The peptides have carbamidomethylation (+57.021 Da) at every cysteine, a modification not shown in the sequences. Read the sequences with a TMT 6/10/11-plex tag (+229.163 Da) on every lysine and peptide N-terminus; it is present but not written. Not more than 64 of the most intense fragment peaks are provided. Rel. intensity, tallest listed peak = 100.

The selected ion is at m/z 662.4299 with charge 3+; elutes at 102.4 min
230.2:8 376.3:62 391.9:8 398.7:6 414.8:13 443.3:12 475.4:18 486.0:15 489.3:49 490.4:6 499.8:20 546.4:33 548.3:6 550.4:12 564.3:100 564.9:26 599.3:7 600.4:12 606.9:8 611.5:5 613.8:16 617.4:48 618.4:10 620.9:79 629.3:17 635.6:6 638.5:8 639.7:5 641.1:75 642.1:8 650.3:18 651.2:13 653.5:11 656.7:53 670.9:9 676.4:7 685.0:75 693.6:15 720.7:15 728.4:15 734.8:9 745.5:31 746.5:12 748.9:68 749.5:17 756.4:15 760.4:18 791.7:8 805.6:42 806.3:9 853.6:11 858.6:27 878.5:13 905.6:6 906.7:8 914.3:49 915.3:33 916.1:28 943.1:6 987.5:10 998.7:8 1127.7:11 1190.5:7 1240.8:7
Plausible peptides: {"KIQGLELQQIK": "99%"}
Modified residues: only the fixed ones
Calculated mass: 1984.2653 Da
Precursor error: +1.3 ppm
Matched intensity: 56%
Bond coverage: 8 of 10
Protein match: PX domain-containing protein kinase-like protein (PXK, Q7Z7A4)
Location: 256-266
Organism: Homo sapiens
Residues the ladder does not order: K1-Q3
Peaks accounted for: 376.3 = y1; 489.3 = y2; 617.4 = y3; 745.5 = y4; 858.6 = y5; 987.5 = y6; 414.8 = b3^2; 443.3 = b4^2; 998.7 = b5; 499.8 = b5^2; 1127.7 = b6; 564.3 = b6^2; 1240.8 = b7; 620.9 = b7^2; 685.0 = b8^2; 748.9 = b9^2; 805.6 = b10^2; 600.4 = y3-NH3; 728.4 = y4-NH3; 656.7 = precursor-H2O^3; 490.4 = y2 M+1; 618.4 = y3 M+1; 746.5 = y4 M+1

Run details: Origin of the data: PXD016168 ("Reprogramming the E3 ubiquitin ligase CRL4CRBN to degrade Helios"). The sample material stems from Homo sapiens. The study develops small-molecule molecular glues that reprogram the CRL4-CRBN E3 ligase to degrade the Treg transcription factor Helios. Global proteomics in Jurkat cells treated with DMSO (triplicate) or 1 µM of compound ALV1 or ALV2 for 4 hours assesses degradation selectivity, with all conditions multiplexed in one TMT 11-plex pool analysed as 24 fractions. Urea lysis, reduction/alkylation, methanol/chloroform precipitation, LysC/trypsin digestion, TMT 11-plex labelling, high-pH reversed-phase fractionation into 24 pooled fractions; nanoLC 190 min gradient on Orbitrap Fusion Lumos. The sample: run type: fraction series; strain: Jurkat; material: cells; health: T-cell acute lymphoblastic leukemia cell line; time: 4 hours; tmt channels: vehicle (DMSO) x3, ALV1 1 µM, ALV2 1 µM; fraction: 3. Protease: trypsin. Recorded with CID fragmentation (instrument: Orbitrap Fusion Lumos). Fragment m/z values are accurate only to about 0.5.